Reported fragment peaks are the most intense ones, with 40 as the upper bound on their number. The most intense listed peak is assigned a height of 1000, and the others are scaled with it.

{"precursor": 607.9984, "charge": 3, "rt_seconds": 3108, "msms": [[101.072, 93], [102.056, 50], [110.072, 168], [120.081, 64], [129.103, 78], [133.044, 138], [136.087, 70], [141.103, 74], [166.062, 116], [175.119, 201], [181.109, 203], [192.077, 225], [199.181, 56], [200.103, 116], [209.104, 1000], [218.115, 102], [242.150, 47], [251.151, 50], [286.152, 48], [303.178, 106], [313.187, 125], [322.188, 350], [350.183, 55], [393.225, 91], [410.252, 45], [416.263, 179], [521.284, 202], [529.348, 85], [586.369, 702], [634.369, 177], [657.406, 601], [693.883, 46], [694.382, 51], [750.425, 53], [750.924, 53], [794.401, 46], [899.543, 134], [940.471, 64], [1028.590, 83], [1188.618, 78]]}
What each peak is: 175.119 y1; 303.178 y2; 416.263 y3; 529.348 y4; 586.369 y5; 657.406 y6; 899.543 y7; 1028.590 y8; 1188.618 y9; 209.104 b2; 322.188 b3; 393.225 b4; 521.284 b5; 634.369 b6; 794.401 b7; 286.152 y2-NH3; 181.109 a2; 200.103 internal AQ; 242.150 internal QL; 251.151 internal HI; 313.187 internal IAQ; 101.072 Imm-Q; 102.056 Imm-E; 110.072 Imm-H; 133.044 Imm-C(cam)
Possible sequences: {"AHIAQLC[Carbamidomethyl]EK[GG]AGLLQR": 0.99}
Mods: carbamidomethylation on C7 and a diglycine remnant of ubiquitin on K9
Theoretical neutral mass: 1820.9679 Da
Mass error: +3.0 ppm
Explained intensity: 81%
Bonds covered: 13 of 14
Protein match: Clathrin heavy chain 1 (CLTC, Q00610)
Residues: 611-625
Residues the ladder does not order: A1-H2

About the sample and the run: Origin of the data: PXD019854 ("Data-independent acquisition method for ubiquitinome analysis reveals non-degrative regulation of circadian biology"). The sample was prepared from Homo sapiens. Proteins were proteolysed with trypsin. Fragment spectra were generated by HCD and measured on Q Exactive.